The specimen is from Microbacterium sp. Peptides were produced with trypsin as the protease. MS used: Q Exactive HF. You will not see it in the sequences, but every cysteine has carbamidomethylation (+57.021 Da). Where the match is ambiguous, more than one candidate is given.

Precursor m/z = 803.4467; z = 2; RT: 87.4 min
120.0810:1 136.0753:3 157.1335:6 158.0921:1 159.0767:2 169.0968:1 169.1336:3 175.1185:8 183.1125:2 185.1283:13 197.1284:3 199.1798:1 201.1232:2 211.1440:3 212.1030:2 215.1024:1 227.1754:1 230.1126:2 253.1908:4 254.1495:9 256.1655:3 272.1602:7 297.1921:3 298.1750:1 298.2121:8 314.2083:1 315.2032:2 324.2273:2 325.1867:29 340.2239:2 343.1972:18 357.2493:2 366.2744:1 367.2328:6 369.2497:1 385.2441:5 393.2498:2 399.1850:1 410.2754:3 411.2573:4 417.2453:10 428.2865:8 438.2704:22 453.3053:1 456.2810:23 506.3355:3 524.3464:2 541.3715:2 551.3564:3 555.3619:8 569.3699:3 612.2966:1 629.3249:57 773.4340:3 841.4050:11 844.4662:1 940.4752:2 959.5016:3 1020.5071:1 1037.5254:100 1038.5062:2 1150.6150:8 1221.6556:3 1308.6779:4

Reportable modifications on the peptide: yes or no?
Modifications to report: none.

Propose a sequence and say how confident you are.
ALLSAIPVPDPDIER, almost certain

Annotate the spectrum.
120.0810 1 ?
136.0753 3 ?
157.1335 6 a2
158.0921 1 y1-NH3
159.0767 2 int(SA)
169.0968 1 ?
169.1336 3 int(PV-CO)
175.1185 8 y1
183.1125 2 int(LS-H2O)
185.1283 13 b2
197.1284 3 int(PV)
199.1798 1 int(LL-CO)
201.1232 2 int(LS)
211.1440 3 int(IP)
212.1030 2 ?
215.1024 1 ?
227.1754 1 int(LL)
230.1126 2 ?
253.1908 4 ?
254.1495 9 int(LSA-H2O)
256.1655 3 ?
272.1602 7 int(LSA)
297.1921 3 ?
298.1750 1 ?
298.2121 8 b3
314.2083 1 int(LLS)
315.2032 2 ?
324.2273 2 ?
325.1867 29 ?
340.2239 2 ?
343.1972 18 ?
357.2493 2 a4
366.2744 1 ?
367.2328 6 b4-H2O
369.2497 1 ?
385.2441 5 b4
393.2498 2 ?
399.1850 1 ?
410.2754 3 ?
411.2573 4 ?
417.2453 10 y3
428.2865 8 a5
438.2704 22 b5-H2O
453.3053 1 ?
456.2810 23 b5
506.3355 3 ?
524.3464 2 ?
541.3715 2 a6
551.3564 3 b6-H2O
555.3619 8 ?
569.3699 3 b6
612.2966 1 y5-NH3
629.3249 57 y5
773.4340 3 ?
841.4050 11 y7
844.4662 1 ?
940.4752 2 y8
959.5016 3 ?
1020.5071 1 y9-NH3
1037.5254 100 y9
1038.5062 2 ?
1150.6150 8 y10
1221.6556 3 y11
1308.6779 4 y12

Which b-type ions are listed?
b2, b3, b4, b5 and b6.

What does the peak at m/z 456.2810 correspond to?
The peak at m/z 456.2810 comes from b5, that is, the first 5 residues (ALLSA), charge 1+.

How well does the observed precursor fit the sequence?
Theory gives m/z 803.4460; the error is then +0.9 ppm.

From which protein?
ABC transporter ATP-binding protein (NMQ05_07825, A0ACD4BAC0, Microbacterium maritypicum), residues 609 to 623; it is shared, with other genes numbering 2.